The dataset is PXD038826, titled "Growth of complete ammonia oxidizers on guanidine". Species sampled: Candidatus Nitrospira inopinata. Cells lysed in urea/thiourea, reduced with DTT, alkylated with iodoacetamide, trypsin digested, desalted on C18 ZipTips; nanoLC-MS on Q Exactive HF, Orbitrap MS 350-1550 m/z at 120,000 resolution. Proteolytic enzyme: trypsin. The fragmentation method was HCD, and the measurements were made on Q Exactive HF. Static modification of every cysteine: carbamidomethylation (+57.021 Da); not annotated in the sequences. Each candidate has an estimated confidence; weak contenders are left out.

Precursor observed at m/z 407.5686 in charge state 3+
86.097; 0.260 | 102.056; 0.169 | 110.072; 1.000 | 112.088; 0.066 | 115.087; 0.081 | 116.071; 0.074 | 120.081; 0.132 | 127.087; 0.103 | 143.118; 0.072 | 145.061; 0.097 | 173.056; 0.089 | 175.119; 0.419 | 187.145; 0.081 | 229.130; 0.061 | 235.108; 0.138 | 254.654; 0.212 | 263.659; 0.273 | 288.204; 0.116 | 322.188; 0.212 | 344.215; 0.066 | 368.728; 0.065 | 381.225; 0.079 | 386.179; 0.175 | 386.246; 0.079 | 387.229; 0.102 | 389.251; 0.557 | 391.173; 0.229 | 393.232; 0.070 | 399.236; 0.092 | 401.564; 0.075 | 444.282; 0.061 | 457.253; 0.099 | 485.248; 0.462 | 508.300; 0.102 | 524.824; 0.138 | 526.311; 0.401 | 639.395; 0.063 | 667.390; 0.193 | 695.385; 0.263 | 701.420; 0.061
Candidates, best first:
#1 (carb)-EGRVPLHTLR (prob. 0.85)
#2 something else (prob. 0.15)
Formula: C52H89N19O15; Matched intensity: 75%; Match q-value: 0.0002; Neutral mass: 1219.684 Da; Order not fixed by the main ion series: G2-R3
Fragment matches:
- 86.097: immonium L/I
- 102.056: immonium E
- 110.072: immonium H
- 112.088: immonium R-NH3
- 145.061: a1+
- 173.056: b1+
- 175.119: y1+
- 254.654: y4-H2O++
- 263.659: y4++
- 288.204: y2+
- 368.728: y6++
- 386.179: b3+
- 389.251: y3+
- 401.564: precursor-H2O+++
- 457.253: a4+
- 485.248: b4+
- 508.300: y4-H2O+
- 524.824: y9++
- 526.311: y4+
- 639.395: y5+
- 667.390: a6+
- 695.385: b6+